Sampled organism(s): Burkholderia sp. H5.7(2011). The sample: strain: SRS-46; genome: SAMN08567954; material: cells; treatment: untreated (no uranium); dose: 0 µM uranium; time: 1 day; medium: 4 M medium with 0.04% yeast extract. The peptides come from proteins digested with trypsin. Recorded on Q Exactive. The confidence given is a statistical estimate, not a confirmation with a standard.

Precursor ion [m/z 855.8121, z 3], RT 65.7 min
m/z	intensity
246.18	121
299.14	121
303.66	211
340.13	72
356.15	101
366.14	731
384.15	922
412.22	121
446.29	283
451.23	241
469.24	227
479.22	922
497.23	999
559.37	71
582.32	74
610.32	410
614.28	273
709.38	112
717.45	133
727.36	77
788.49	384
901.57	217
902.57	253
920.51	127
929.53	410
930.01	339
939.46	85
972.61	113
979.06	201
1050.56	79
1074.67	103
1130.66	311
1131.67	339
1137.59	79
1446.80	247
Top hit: (pyro)-QGNTLIVPSNLSDLGTAIASALSIVK
Estimated probability: 0.90
Other candidates: n/a
Formula: C113H193N29O38 | Calculated monoisotopic mass: 2564.4061 Da | Error: +3.2 ppm | Bond coverage: 12 of 25 | Observed mass: 2564.414 Da | Residues whose order the peaks leave open: Q1-T4, P8-L14, G15-T16, S20-A21, S23-I24, V25-K26
Explained peaks:
246.18,y2
446.29,y4
559.37,y5
717.45,y7
788.49,y8
901.57,y9
972.61,y10
1130.66,y12
384.15,b4
497.23,b5
610.32,b6
709.38,b7
920.51,y19-NH3++
366.14,b4-H2O
479.22,b5-H2O
356.15,a4
469.24,a5
582.32,a6
299.14,int(PSN)
412.22,int(PSNL)
614.28,int(PSNLSD)
1131.67,y12 M+1